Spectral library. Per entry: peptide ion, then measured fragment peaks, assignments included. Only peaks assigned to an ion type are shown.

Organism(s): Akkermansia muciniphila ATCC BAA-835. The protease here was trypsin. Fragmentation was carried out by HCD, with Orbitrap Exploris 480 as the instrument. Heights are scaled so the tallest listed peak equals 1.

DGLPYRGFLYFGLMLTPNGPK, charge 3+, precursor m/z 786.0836
(726.414) 1.000 (y7) | (512.283) 0.958 (y5) |
(613.330) 0.904 (y6) | (857.455) 0.886 (y8) |
(120.081) 0.789 (Imm-F) | (136.076) 0.689 (Imm-Y) |
(1019.531) 0.580 (b9) | (1027.559) 0.571 (y10) |
(1386.690) 0.532 (b12) | (1182.595) 0.529 (b10) |
(129.102) 0.371 (y1-H2O) | (1036.041) 0.273 (y18^2) |
(104.053) 0.251 (Imm-M) | (693.840) 0.230 (b12^2) |
(1174.627) 0.197 (y11) | (970.550) 0.165 (y9) |
(301.187) 0.163 (y3) | (1499.769) 0.160 (b13) |
(906.445) 0.156 (b8) | (708.401) 0.153 (y7-H2O) |
(991.539) 0.146 (a9) | (495.257) 0.143 (y5-NH3) |
(595.320) 0.115 (y6-H2O) | (286.141) 0.113 (b3) |
(591.803) 0.108 (b10^2) | (368.161) 0.107 (internal YFG) |
(734.398) 0.105 (internal PYRGFL)
Estimated probability: 90%